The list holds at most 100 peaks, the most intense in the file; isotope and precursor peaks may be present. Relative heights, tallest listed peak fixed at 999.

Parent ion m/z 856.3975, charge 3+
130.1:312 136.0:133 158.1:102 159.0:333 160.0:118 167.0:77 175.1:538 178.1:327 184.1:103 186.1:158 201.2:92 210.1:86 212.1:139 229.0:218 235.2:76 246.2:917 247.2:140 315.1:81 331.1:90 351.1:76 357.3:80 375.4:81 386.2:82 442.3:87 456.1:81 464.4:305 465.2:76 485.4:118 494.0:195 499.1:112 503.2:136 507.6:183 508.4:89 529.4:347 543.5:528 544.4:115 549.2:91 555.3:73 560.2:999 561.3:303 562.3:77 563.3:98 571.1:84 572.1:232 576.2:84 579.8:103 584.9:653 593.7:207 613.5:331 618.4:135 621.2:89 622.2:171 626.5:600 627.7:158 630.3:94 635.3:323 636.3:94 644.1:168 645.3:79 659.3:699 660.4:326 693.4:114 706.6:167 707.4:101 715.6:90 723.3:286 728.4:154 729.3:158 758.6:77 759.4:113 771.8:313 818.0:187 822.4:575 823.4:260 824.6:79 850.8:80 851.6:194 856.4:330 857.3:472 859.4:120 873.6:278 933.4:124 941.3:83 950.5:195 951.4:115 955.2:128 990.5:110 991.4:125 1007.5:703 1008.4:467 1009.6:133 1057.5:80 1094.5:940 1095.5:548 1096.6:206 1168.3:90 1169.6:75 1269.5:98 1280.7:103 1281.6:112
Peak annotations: 136.0: Y immonium | 159.0: W immonium | 175.1: y1 | 201.2: a2 | 229.0: b2 | 246.2: y2 | 464.4: b7 2+ | 503.2: y5 | 543.5: b9 2+ | 560.2: y6 | 561.3: y6 isotope | 593.7: b10 2+ | 659.3: y7 | 660.4: y7 isotope | 728.4: b12-H2O 2+ | 822.4: y8 | 823.4: y8 isotope | 873.6: b15 2+ | 933.4: y9-NH3 | 950.5: y9 | 951.4: y9 isotope | 955.2: b16 2+ | 990.5: y10-NH3 | 1007.5: y10 | 1008.4: y10 isotope | 1057.5: a9 | 1094.5: y11 | 1095.5: y11 isotope | 1169.6: b10-NH3 | 1280.7: y12
Peptide candidates:
#1 NNYRNAH(cam)SATTWSGQYVGGAEAR, 70%

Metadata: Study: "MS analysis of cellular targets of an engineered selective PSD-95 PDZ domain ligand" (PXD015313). The analysed material came from Rattus norvegicus. Sample details: strain: Sprague-Dawley; material: brain lysate pull-down; extract: streptavidin pull-down, in-gel tryptic digest. Enzymatic digestion was performed using trypsin. Acquisition: HCD on Orbitrap Fusion Lumos. Fragment masses are of low resolution, good to about 0.5 m/z.